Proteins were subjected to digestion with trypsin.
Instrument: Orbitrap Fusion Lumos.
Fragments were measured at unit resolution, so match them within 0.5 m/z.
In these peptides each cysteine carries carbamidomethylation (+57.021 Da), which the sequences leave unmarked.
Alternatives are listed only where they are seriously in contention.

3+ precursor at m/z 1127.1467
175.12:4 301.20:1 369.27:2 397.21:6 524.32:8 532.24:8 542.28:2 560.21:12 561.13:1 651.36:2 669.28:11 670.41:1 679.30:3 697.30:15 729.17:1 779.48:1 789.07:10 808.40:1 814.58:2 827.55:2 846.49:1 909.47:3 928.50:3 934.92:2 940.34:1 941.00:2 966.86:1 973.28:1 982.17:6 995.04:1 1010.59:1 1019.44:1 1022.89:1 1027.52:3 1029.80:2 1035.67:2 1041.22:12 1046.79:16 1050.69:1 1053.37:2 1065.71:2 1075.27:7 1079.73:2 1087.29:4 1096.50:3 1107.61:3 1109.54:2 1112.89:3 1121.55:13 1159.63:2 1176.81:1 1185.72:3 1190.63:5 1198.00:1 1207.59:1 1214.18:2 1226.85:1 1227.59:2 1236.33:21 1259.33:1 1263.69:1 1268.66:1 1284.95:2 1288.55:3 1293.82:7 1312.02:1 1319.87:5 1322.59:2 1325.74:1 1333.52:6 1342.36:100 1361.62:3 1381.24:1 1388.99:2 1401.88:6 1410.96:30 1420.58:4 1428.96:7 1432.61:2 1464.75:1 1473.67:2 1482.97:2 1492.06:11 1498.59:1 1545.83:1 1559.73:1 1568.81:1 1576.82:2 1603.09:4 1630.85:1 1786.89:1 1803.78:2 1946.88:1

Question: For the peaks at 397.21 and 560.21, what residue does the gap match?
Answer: It works out to 163.00, which fits tyrosine (Y) (residue mass 163.06).

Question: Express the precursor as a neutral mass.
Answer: A neutral mass of 3378.418 Da follows from (m/z − 1.00728) × 3.

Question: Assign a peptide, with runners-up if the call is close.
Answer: SGDHYHPDTYDESALDRTEYVTTSDAYDR
P(correct): 99%

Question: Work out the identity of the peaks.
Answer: {"y_23++": 1342.36, "y_24++": 1410.96, "y_21++": 1236.33, "y_18++": 1046.79, "b_6": 697.30, "precursor-H2O+++": 1121.55, "y_26+++": 1041.22, "b_5": 560.21, "y_25++": 1492.06, "a_6": 669.28, "y_13++": 789.07, "y_4": 524.32, "a_5": 532.24, "b_25++": 1428.96, "y_22++": 1293.82, "y_24-H2O++": 1401.88, "y_17++": 982.17, "b_4": 397.21, "y_10": 1190.63, "y_1": 175.12, "y_12": 1420.58, "b_28++": 1603.09, "b_11": 1288.55, "y_20++": 1185.72, "y_8": 928.50, "y_9": 1027.52, "b_8": 909.47, "b_6-H2O": 679.30, "y_24+++": 941.00, "a_4": 369.27, "b_16": 1803.78, "b_5 13C": 561.13}

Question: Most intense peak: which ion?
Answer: m/z 1342.36 is identified as y_23++, representing the last 23 residues (PDTYDESALDRTEYVTTSDAYDR), charge 2+.

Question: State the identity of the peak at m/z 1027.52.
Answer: Peak at m/z 1027.52, assigned y_9: the last 9 residues (VTTSDAYDR), charge 1+.

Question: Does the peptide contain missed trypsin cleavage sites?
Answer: Yes, 1; the enzyme did not cut after R17.

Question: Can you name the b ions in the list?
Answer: b4, b5, b6, b8, b11, b16, b25 and b28.